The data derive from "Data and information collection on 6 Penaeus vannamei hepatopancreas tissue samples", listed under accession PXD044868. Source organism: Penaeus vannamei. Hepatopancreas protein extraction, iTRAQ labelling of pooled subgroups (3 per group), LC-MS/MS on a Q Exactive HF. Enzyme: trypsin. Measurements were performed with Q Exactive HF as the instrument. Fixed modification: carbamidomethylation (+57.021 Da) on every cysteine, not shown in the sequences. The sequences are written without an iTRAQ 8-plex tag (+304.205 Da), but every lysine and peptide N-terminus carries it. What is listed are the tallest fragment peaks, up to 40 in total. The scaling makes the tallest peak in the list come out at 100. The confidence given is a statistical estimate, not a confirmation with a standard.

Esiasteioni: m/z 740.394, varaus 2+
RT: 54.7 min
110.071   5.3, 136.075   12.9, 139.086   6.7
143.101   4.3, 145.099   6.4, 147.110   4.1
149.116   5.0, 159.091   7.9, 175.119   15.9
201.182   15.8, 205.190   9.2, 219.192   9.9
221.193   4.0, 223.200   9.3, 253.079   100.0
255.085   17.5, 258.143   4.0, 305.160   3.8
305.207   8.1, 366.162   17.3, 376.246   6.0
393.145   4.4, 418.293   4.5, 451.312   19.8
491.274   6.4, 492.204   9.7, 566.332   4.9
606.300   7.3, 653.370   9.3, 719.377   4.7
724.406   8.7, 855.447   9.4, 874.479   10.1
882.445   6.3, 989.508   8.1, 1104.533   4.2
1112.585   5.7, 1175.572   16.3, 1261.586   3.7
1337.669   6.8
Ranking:
#1 ADDLYYLFR, probability 99%
Modified residues: only the fixed ones | Chemical formula: C63[13C]7H102N15[15N]O19 | Matched intensity: 20% | Bonds covered: 6 of 8 | Precursor neutral mass: 1478.773 Da | Cleavage: one end was not made by the enzyme | Order not shown by the fragments: Y6-F8
Peak identities: 175.119 = y1 | 136.075 = Imm-Y | 874.479 = y6 | 989.508 = y7 | 606.300 = b3 | 491.274 = b2 | 882.445 = b5 | 376.246 = b1 | 719.377 = b4 | 1104.533 = y8 | 305.160 = y2-NH3